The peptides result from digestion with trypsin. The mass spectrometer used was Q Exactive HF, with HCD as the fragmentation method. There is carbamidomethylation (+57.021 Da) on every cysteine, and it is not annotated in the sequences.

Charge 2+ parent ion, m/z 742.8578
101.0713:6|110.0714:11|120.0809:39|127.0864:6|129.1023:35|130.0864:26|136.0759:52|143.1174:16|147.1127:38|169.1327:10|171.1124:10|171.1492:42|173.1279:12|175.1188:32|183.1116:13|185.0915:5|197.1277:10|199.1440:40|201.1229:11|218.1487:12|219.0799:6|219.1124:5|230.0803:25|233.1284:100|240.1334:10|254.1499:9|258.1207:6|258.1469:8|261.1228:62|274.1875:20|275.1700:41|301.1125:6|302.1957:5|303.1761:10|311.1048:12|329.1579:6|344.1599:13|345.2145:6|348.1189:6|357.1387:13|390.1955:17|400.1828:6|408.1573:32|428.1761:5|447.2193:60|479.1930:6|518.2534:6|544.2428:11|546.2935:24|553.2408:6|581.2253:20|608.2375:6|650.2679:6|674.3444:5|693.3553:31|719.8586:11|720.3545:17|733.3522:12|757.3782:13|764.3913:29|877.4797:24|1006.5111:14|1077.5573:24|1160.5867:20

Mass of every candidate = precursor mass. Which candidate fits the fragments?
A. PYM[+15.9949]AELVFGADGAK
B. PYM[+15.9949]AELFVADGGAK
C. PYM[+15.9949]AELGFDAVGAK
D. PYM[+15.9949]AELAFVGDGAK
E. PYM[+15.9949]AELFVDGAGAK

D. The b and y ions that match come to 13 for A, 13 for B, 11 for C, 15 for D and 12 for E.

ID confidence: 99%
Fragment annotation: 120.0809 (F immonium), 129.1023 (y1-H2O), 130.0864 (y1-NH3), 136.0759 (Y immonium), 147.1127 (y1), 201.1229 (y2-NH3), 218.1487 (y2), 219.0799 (int M[+15.9949]A), 219.1124 (int AF), 233.1284 (a2), 258.1469 (y3-NH3), 261.1228 (b2), 275.1700 (y3), 301.1125 (int GDGA), 311.1048 (int YM[+15.9949]), 344.1599 (b3-CH4SO), 348.1189 (int M[+15.9949]AE), 390.1955 (y4), 408.1573 (b3), 447.2193 (y5), 479.1930 (b4), 544.2428 (b5-CH4SO), 546.2935 (y6), 608.2375 (b5), 693.3553 (y7), 764.3913 (y8), 877.4797 (y9), 1006.5111 (y10), 1077.5573 (y11), 1160.5867 (y12-CH4SO)